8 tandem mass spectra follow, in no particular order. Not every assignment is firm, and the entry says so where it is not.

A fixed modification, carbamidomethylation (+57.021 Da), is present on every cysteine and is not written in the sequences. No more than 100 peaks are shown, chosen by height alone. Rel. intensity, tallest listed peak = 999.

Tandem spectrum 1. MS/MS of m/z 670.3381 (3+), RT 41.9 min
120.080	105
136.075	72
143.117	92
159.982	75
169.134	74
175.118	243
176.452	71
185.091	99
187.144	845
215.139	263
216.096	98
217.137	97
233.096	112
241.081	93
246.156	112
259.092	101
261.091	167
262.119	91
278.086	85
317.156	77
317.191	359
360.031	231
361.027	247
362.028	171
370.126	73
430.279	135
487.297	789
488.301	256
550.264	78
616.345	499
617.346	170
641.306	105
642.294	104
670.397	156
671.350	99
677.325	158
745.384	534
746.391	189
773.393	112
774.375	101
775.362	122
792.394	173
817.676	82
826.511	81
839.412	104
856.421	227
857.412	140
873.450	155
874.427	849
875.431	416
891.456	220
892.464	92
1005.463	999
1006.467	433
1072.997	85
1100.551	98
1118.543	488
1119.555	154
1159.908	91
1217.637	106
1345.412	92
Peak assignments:
* 175.118 = y1+ +R
* 246.156 = y2+ +A
* 317.191 = y3+ +A
* 430.279 = y4+ +L
* 487.297 = y5+ +G
* 616.345 = y6+ +E
* 745.384 = y7+ +E
* 874.427 = y8+ +E
* 1005.463 = y9+ +M
* 1118.543 = y10+ +L
* 1217.637 = y11+ +V
* 215.139 = b2+ +TI
* 792.394 = b7+
* 891.456 = b8+ +V
* 856.421 = y8-H2O+
* 857.412 = y8-NH3+
* 1100.551 = y10-H2O+
* 774.375 = b7-H2O+
* 775.362 = b7-NH3+
* 873.450 = b8-H2O+
* 187.144 = a2+
* 216.096 = int TN
* 233.096 = int ME-CO
* 241.081 = int EE-H2O
* 259.092 = int EE
* 261.091 = int ME
* 262.119 = int NF
* 120.080 = imm. F
* 488.301 = y5+ iso1
* 617.346 = y6+ iso1
* 746.391 = y7+ iso1
* 875.431 = y8+ iso1
* 892.464 = b8+ iso1
* 1006.467 = y9+ iso1
* 1119.555 = y10+ iso1
Proposed peptides:
* TITTNFNVLMEEEGLAAR, 99%
Backbone bonds with an ion: 12 of 17

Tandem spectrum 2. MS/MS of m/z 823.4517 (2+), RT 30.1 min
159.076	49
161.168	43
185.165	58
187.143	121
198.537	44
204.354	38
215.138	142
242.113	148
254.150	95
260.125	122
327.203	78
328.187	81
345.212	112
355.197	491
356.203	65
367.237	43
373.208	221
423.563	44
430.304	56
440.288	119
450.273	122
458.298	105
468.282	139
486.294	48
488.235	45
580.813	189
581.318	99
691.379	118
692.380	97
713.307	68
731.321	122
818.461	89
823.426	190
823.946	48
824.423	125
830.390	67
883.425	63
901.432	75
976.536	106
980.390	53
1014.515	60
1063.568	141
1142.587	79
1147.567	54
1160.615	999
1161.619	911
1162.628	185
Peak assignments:
* 430.304 = y4+
* 818.461 = y8+
* 976.536 = y10+ +GT
* 1063.568 = y11+ +S
* 1160.615 = y12+ +P
* 580.813 = y12++
* 215.138 = b2+ +LT
* 373.208 = b4+ +GT
* 486.294 = b5+ +L
* 1142.587 = y12-H2O+
* 254.150 = b3-H2O+
* 355.197 = b4-H2O+
* 468.282 = b5-H2O+
* 187.143 = a2+
* 345.212 = a4+
* 458.298 = a5+
* 159.076 = int TG
* 242.113 = int PSG
* 260.125 = int TGT
* 356.203 = b4-H2O+ iso1
* 581.318 = y12++ iso1
* 1161.619 = y12+ iso1
* 1162.628 = y12+ iso2
Proposed peptides:
* LTGTLPSGTTATDVALK, 90%
Backbone bonds with an ion: 7 of 16

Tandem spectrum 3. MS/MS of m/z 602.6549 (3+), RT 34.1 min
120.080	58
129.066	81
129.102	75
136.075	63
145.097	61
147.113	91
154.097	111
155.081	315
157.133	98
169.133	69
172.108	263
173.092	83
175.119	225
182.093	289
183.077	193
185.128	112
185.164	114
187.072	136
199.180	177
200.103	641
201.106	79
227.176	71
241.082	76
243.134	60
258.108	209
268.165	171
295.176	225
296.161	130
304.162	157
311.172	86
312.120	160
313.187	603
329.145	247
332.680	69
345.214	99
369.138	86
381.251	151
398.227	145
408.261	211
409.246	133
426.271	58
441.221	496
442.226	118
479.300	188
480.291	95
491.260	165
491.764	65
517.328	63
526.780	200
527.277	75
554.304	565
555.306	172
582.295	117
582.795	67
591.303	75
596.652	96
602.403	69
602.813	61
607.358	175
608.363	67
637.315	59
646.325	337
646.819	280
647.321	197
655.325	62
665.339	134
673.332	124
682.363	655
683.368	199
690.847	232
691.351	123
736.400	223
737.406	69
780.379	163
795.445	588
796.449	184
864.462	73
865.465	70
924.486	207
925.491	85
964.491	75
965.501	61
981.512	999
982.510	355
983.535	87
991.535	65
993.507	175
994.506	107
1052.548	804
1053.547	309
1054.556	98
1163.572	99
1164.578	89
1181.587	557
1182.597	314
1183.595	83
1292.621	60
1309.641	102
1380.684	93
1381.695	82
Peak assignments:
* 175.119 = y1+ +R
* 304.162 = y2+ +E
* 441.221 = y3+ +H
* 554.304 = y4+ +L
* 682.363 = y5+ +Q
* 795.445 = y6+ +L
* 398.227 = y6++
* 924.486 = y7+ +E
* 981.512 = y8+ +G
* 491.260 = y8++
* 1052.548 = y9+ +A
* 526.780 = y9++
* 1181.587 = y10+ +E
* 591.303 = y10++
* 1309.641 = y11+ +Q
* 655.325 = y11++
* 1380.684 = y12+ +A
* 690.847 = y12++
* 200.103 = b2+ +QA
* 313.187 = b3+ +I
* 426.271 = b4+ +I
* 665.339 = y5-NH3+
* 332.680 = y5-H2O++
* 964.491 = y8-NH3+
* 1163.572 = y10-H2O+
* 582.295 = y10-H2O++
* 1292.621 = y11-NH3+
* 646.325 = y11-H2O++
* 182.093 = b2-H2O+
* 183.077 = b2-NH3+
* 295.176 = b3-H2O+
* 296.161 = b3-NH3+
* 408.261 = b4-H2O+
* 409.246 = b4-NH3+
* 479.300 = b5-H2O+
* 607.358 = b6-H2O+
* 736.400 = b7-H2O+
* 864.462 = b9-H2O+
* 993.507 = b10-H2O+
* 172.108 = a2+
* 596.652 = p-H2O+++
* 129.066 = int AG
* 157.133 = int AI-CO
* 185.128 = int AI
* 187.072 = int GE
* 199.180 = int II-CO
* 227.176 = int II
* 243.134 = int EL
* 258.108 = int QE
* 329.145 = int AQE
* 442.226 = int IAQE
* 201.106 = b2+ iso1
* 491.764 = y8++ iso1
* 527.277 = y9++ iso1
* 555.306 = y4+ iso1
* 582.795 = y10-H2O++ iso1
* 608.363 = b6-H2O+ iso1
* 683.368 = y5+ iso1
* 691.351 = y12++ iso1
* 737.406 = b7-H2O+ iso1
* 796.449 = y6+ iso1
* 865.465 = b9-H2O+ iso1
* 925.491 = y7+ iso1
* 965.501 = y8-NH3+ iso1
* 982.510 = y8+ iso1
* 994.506 = b10-H2O+ iso1
* 1053.547 = y9+ iso1
* 1054.556 = y9+ iso2
* 1164.578 = y10-H2O+ iso1
* 1182.597 = y10+ iso1
* 1183.595 = y10+ iso2
* 1381.695 = y12+ iso1
Proposed peptides:
* QAIIAQEAGELQLHER, 50%
* QALIAQEAGELQLHER, 50%

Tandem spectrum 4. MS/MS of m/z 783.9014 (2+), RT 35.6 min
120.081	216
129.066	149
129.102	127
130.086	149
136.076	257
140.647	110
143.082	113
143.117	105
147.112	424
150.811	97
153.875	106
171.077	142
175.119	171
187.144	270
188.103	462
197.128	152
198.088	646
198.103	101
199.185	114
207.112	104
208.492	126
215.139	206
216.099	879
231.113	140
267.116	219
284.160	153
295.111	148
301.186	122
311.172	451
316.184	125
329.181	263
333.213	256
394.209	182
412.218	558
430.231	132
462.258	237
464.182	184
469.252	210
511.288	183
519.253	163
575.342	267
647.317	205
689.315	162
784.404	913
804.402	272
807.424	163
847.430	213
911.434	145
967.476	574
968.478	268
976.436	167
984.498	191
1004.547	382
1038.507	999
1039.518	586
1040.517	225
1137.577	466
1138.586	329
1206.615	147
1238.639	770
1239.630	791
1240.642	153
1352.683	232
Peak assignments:
* 147.112 = y1+ +K
* 333.213 = y3+ +SV
* 462.258 = y4+ +E
* 575.342 = y5+ +L
* 804.402 = y7+ +ND
* 967.476 = y8+ +Y
* 1038.507 = y9+ +A
* 1137.577 = y10+ +V
* 1238.639 = y11+ +T
* 216.099 = b2+ +NT
* 329.181 = b3+ +I
* 430.231 = b4+ +T
* 129.102 = y1-H2O+
* 130.086 = y1-NH3+
* 316.184 = y3-NH3+
* 198.088 = b2-H2O+
* 311.172 = b3-H2O+
* 412.218 = b4-H2O+
* 511.288 = b5-H2O+
* 188.103 = a2+
* 301.186 = a3+
* 187.144 = int TI-CO
* 197.128 = int TI-H2O
* 215.139 = int TI
* 136.076 = imm. Y
* 968.478 = y8+ iso1
* 1039.518 = y9+ iso1
* 1040.517 = y9+ iso2
* 1138.586 = y10+ iso1
Proposed peptides:
* NTITVAYNDLESVK, 99%
Backbone bonds with an ion: 10 of 13

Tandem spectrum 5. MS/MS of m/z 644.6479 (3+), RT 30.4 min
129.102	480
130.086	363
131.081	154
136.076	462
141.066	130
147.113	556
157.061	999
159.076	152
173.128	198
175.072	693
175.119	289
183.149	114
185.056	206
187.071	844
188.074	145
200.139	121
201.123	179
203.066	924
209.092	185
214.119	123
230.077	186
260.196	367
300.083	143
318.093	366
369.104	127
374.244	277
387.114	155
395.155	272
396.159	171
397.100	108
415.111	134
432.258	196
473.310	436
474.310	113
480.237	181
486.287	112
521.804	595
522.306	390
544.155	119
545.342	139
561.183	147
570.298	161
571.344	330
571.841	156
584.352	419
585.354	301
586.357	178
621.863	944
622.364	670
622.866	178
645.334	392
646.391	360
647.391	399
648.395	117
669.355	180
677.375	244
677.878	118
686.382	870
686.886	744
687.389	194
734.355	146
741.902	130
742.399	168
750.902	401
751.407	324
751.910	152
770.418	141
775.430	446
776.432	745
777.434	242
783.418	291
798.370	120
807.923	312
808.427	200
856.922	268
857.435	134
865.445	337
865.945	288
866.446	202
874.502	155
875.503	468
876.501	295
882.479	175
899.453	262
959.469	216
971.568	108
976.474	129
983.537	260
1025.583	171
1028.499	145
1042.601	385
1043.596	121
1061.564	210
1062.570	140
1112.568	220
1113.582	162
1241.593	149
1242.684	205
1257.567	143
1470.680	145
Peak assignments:
* 147.113 = y1+ +K
* 260.196 = y2+ +I
* 374.244 = y3+ +N
* 473.310 = y4+ +V
* 971.568 = y8+
* 486.287 = y8++
* 1042.601 = y9+ +A
* 521.804 = y9++
* 571.344 = y10++ +V
* 621.863 = y11++ +T
* 686.382 = y12++ +E
* 750.902 = y13++ +E
* 807.923 = y14++ +N
* 865.445 = y15++ +D
* 203.066 = b2+ +SD
* 318.093 = b3+ +D
* 561.183 = b5+ +NE
* 129.102 = y1-H2O+
* 130.086 = y1-NH3+
* 1025.583 = y9-NH3+
* 677.375 = y12-H2O++
* 741.902 = y13-H2O++
* 742.399 = y13-NH3++
* 856.922 = y15-NH3++
* 185.056 = b2-H2O+
* 300.083 = b3-H2O+
* 415.111 = b4-NH3+
* 544.155 = b5-NH3+
* 175.072 = a2+
* 173.128 = int TV-CO
* 201.123 = int TV
* 214.119 = int VN
* 230.077 = int DN
* 474.310 = y4+ iso1
* 522.306 = y9++ iso1
* 571.841 = y10++ iso1
* 622.364 = y11++ iso1
* 622.866 = y11++ iso2
* 677.878 = y12-H2O++ iso1
* 686.886 = y12++ iso1
* 687.389 = y12++ iso2
* 751.407 = y13++ iso1
* 751.910 = y13++ iso2
* 808.427 = y14++ iso1
* 865.945 = y15++ iso1
* 866.446 = y15++ iso2
* 1043.596 = y9+ iso1
Proposed peptides:
* SDDNEETVANRLDVNIK, 99%
Backbone bonds with an ion: 12 of 16

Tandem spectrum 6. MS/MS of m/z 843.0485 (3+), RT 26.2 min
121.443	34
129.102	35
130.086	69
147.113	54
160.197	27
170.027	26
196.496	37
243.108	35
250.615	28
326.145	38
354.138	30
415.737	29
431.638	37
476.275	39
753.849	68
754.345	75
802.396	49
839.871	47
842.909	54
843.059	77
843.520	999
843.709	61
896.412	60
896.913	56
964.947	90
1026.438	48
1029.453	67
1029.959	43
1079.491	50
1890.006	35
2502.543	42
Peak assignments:
* 147.113 = y1+ +K
* 476.275 = y4+ +ESI
* 753.849 = y14++
* 839.871 = y16++ +GD
* 896.412 = y17++ +L
* 964.947 = y18++ +H
* 1029.453 = y19++ +E
* 243.108 = b3+ +GAN
* 1026.438 = b21++
* 129.102 = y1-H2O+
* 130.086 = y1-NH3+
* 354.138 = b5-NH3+
* 843.059 = p+++
* 754.345 = y14++ iso1
* 896.913 = y17++ iso1
* 1029.959 = y19++ iso1
Proposed peptides:
* GANGAVEHLGDNRTGEGEGDDESIK, 90%
Backbone bonds with an ion: 8 of 24

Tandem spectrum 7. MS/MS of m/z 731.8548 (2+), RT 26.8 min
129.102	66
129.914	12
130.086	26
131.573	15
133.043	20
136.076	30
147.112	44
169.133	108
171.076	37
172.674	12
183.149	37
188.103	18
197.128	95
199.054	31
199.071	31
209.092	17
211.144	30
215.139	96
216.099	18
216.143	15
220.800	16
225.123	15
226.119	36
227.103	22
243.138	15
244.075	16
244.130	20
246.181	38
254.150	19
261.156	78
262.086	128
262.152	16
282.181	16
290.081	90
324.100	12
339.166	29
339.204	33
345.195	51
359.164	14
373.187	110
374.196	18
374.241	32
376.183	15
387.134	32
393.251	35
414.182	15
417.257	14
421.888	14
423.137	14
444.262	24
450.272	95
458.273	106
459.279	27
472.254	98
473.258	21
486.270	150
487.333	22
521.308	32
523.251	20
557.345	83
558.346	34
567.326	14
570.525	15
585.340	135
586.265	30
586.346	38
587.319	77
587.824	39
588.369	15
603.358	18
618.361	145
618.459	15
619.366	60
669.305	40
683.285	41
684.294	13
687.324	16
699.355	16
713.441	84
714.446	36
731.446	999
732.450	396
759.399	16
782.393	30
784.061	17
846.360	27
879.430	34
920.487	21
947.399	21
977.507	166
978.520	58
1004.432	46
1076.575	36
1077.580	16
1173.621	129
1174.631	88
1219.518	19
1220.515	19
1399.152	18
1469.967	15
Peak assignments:
* 147.112 = y1+ +K
* 261.156 = y2+ +N
* 374.241 = y3+ +L
* 588.369 = y5+ +TI
* 920.487 = y8+ +CTA
* 977.507 = y9+ +G
* 1076.575 = y10+ +V
* 1173.621 = y11+ +P
* 587.319 = y11++
* 290.081 = b2+ +CE
* 387.134 = b3+ +P
* 129.102 = y1-H2O+
* 130.086 = y1-NH3+
* 244.130 = y2-NH3+
* 133.043 = a1+
* 262.086 = a2+
* 254.150 = int PVG
* 414.182 = int PVGC
* 586.265 = int PVGCTA
* 587.824 = y11++ iso1
* 1077.580 = y10+ iso1
* 1174.631 = y11+ iso1
Proposed peptides:
* CEPVGCTATILNK, 99%
Backbone bonds with an ion: 8 of 12

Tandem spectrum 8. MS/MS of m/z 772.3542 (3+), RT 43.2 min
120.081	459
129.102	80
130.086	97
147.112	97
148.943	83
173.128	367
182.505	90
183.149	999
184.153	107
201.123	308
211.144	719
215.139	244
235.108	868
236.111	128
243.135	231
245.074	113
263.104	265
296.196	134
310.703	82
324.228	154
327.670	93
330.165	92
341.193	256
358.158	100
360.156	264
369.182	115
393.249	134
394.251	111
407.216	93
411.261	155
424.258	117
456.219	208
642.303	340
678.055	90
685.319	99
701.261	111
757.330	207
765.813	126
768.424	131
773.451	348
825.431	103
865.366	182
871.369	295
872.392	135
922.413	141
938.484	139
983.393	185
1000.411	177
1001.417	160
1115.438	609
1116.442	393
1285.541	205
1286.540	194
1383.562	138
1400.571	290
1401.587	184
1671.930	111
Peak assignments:
* 147.112 = y1+ +K
* 341.193 = y3+ +GH
* 456.219 = y4+ +D
* 642.303 = y5+ +W
* 757.330 = y6+ +D
* 871.369 = y7+ +N
* 1000.411 = y8+ +E
* 1115.438 = y9+ +D
* 1285.541 = y11+ +GL
* 1400.571 = y12+ +D
* 865.366 = y15++ +SIE
* 263.104 = b2+ +DF
* 360.156 = b3+ +P
* 129.102 = y1-H2O+
* 130.086 = y1-NH3+
* 983.393 = y8-NH3+
* 1383.562 = y12-NH3+
* 768.424 = b7-H2O+
* 235.108 = a2+
* 173.128 = int IS-CO
* 183.149 = int PI-CO
* 201.123 = int IS
* 211.144 = int PI
* 215.139 = int IE-CO
* 243.135 = int IE
* 245.074 = int ED
* 324.228 = int PII
* 330.165 = int SIE
* 358.158 = int IED
* 411.261 = int PIIS
* 120.081 = imm. F
* 184.153 = int PI-CO iso1
* 236.111 = a2+ iso1
* 1001.417 = y8+ iso1
* 1116.442 = y9+ iso1
* 1286.540 = y11+ iso1
Proposed peptides:
* DFPIISIEDGLDENDWDGHK, 99%
Backbone bonds with an ion: 13 of 19

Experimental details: Protein cleavage by trypsin. The instrument was Q Exactive HF, and the fragmentation method was HCD.